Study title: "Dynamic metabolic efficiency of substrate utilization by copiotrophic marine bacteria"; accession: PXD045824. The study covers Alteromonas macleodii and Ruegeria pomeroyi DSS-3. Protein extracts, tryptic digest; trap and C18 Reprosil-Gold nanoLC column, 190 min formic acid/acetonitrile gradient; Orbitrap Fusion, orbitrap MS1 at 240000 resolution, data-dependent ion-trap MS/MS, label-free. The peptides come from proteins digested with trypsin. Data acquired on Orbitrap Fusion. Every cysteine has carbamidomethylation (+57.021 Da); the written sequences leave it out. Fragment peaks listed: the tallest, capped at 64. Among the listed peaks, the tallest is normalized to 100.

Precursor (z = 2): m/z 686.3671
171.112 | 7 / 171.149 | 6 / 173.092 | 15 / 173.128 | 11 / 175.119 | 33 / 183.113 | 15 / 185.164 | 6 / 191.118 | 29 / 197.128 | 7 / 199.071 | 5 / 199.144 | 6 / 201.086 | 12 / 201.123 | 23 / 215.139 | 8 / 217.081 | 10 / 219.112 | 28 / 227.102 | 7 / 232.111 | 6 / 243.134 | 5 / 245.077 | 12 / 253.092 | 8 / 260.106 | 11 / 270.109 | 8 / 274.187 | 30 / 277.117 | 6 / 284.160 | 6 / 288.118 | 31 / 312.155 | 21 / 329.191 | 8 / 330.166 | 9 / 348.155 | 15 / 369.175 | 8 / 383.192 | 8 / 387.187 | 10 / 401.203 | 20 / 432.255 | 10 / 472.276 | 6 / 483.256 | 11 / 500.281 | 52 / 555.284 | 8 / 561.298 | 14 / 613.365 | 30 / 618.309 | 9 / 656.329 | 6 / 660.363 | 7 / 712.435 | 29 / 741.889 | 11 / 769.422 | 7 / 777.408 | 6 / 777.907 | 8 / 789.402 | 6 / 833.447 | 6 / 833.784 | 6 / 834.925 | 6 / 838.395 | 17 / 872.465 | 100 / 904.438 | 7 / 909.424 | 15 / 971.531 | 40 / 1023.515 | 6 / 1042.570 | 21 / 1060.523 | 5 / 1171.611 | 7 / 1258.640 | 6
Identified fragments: internal AV = 171.11, internal EA-CO = 173.09, a_2 = 173.13, y_1 = 175.12, b_2-H2O = 183.11, internal SE-H2O = 199.07, internal EA = 201.09, b_2 = 201.12, internal SE = 217.08, internal PE = 227.10, internal VC-CO = 232.11, internal VC = 260.11, internal SEA-H2O = 270.11, y_2 = 274.19, internal SEA = 288.12, b_3-H2O = 312.16, b_3 = 330.17, b_4-H2O = 383.19, internal SEAV = 387.19, b_4 = 401.20, y_4-NH3 = 483.26, y_5 = 613.37, y_6 = 712.44, y_8 = 971.53, y_9 = 1042.57, y_10 = 1171.61, y_11 = 1258.64
Top hit: LSEAVCVIPEVR (confidence 0.99)
Monoisotopic mass: 1370.7228 Da
Precursor mass error: -2.3 ppm
Share of listed intensity explained: 48%
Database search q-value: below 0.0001
Protein's organism: Ruegeria pomeroyi
Measured neutral mass: 1370.720 Da
Probably mixed in: AFELAGYGADEVK/2 at m/z 685.33, with b_2 = 219.11, b_3 = 348.16, y_6 = 618.31, y_8 = 838.40, y_9 = 909.42